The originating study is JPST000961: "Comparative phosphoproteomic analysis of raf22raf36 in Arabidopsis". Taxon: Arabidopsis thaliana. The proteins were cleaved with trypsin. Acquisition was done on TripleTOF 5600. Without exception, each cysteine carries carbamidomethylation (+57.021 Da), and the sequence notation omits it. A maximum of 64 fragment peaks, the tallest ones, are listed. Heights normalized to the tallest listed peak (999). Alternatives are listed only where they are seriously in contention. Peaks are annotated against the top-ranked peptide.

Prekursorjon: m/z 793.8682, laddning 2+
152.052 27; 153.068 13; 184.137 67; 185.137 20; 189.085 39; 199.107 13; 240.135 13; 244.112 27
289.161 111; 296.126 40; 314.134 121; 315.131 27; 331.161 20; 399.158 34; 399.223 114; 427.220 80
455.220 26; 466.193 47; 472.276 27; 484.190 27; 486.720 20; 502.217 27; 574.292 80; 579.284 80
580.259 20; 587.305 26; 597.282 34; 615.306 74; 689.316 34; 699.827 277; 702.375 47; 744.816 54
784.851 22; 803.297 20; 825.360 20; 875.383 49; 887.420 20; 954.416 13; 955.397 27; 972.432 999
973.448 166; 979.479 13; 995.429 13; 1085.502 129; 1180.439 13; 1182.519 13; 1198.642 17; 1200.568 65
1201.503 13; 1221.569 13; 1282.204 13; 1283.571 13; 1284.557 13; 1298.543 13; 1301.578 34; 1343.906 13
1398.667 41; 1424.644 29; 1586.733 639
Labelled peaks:
289.161,y2
574.292,y5
689.316,y6
875.383,y8
972.432,y9
486.720,y9++
1085.502,y10
1200.568,y11
1301.578,y12
1398.667,y13
699.827,y13++
189.085,b2
502.217,b5
615.306,b6
954.416,y9-H2O
955.397,y9-NH3
1182.519,y11-H2O
1283.571,y12-H2O
1284.557,y12-NH3
597.282,b6-H2O
995.429,b10-H2O
587.305,a6
784.851,prec-H2O++
1586.733,prec
199.107,TP internal
314.134,PTD internal
427.220,PTDL internal
Candidate peptides:
1) STPTDLPGEDVADNR (secure)
Mass error: -0.1 ppm
Bond coverage: 9 of 14
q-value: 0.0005
Precursor neutral mass: 1585.722 Da
Specificity: one end was not made by the enzyme